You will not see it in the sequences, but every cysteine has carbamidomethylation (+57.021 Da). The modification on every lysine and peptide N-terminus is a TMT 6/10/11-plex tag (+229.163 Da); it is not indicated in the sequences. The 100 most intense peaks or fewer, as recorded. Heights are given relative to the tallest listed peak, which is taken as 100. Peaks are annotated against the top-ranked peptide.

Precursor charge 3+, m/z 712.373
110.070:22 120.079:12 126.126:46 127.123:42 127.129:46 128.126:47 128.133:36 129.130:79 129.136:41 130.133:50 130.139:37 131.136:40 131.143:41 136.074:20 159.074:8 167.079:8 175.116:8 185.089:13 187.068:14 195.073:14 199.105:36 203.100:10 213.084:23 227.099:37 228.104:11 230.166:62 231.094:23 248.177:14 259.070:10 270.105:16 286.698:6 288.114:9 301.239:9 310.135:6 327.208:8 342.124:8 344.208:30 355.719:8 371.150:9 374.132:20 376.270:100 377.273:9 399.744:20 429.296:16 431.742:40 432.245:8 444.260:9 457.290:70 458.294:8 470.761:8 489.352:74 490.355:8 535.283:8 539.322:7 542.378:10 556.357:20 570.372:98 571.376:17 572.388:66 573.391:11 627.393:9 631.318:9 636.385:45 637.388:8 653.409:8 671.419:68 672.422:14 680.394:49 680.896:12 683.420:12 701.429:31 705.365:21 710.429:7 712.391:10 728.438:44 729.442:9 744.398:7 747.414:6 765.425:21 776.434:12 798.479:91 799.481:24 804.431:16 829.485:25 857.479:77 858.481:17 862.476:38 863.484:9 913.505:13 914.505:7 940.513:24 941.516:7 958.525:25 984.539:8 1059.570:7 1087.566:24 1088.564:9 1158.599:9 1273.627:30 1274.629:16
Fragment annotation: y1 +K = 376.270, y2 +I = 489.352, y3 +M(ox) = 636.385, y4 +E = 765.425, y5 +P = 862.476, y5(2+) = 431.742, b1 +N = 344.208, b2 +L = 457.290, b3 +L = 570.372, b4 +T = 671.419, b5 +G = 728.438, b6 +E = 857.479, b7 +T = 958.525, b8 +E = 1087.566, b9 +A = 1158.599, b10 +D = 1273.627, y3-CH4SO = 572.388, y4-CH4SO = 701.429, y4-H2O = 747.414, y5-CH4SO = 798.479, y5-CH4SO(2+) = 399.744, y6-CH4SO = 913.505, y7-CH4SO = 984.539, b4-H2O = 653.409, b5-H2O = 710.429, b7-H2O = 940.513, a2 = 429.296, a3 = 542.378, a6 = 829.485, a8 = 1059.570, internal TG = 159.074, internal DP-CO = 185.089, internal GE = 187.068, internal PE-CO = 199.105, internal ET-CO = 203.100, internal DP = 213.084, internal PE = 227.099, internal ET = 231.094, internal TGE-H2O = 270.105, internal TGE = 288.114, internal DPE = 342.124, internal PEM(ox) = 374.132, whole tag = 230.166, tag reporter = 126.126, tag reporter = 127.123, tag reporter = 127.129, tag reporter = 128.126, tag reporter = 128.133, tag reporter = 129.130, tag reporter = 129.136, tag reporter = 130.133, tag reporter = 130.139, tag reporter = 131.136, tag reporter = 131.143, internal PE+i = 228.104, y1+i = 377.273, y5(2+)+i = 432.245, b2+i = 458.294, y2+i = 490.355, b3+i = 571.376, y3-CH4SO+i = 573.391, y3+i = 637.388, b4+i = 672.422, b5+i = 729.442, y5-CH4SO+i = 799.481, b6+i = 858.481, y5+i = 863.484, y6-CH4SO+i = 914.505, b7-H2O+i = 941.516, b8+i = 1088.564, b10+i = 1274.629
First choice: NLLTGETEADPEM(ox)IK
How sure: 99%
Also possible: nothing close
Molecular formula: C86[13C]8H157N19[15N]2O32S
Bond coverage: 14 of 14
From protein: Putative lipid scramblase CLPTM1 (Clptm1, Q8VBZ3)
Protein positions: 210-224
Taxon: Mus musculus
Neutral mass: 2134.097 Da

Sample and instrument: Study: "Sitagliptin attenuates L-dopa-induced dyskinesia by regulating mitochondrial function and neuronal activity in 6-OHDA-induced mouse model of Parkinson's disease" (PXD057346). The material is from Mus musculus. Conditions of this sample: run type: fraction series; material: striatum; mixed conditions: vehicle + L-dopa and sitagliptin + L-dopa; fraction: fraction 11. Enzyme: trypsin. Spectra were acquired by HCD fragmentation; the instrument was Orbitrap Exploris 240.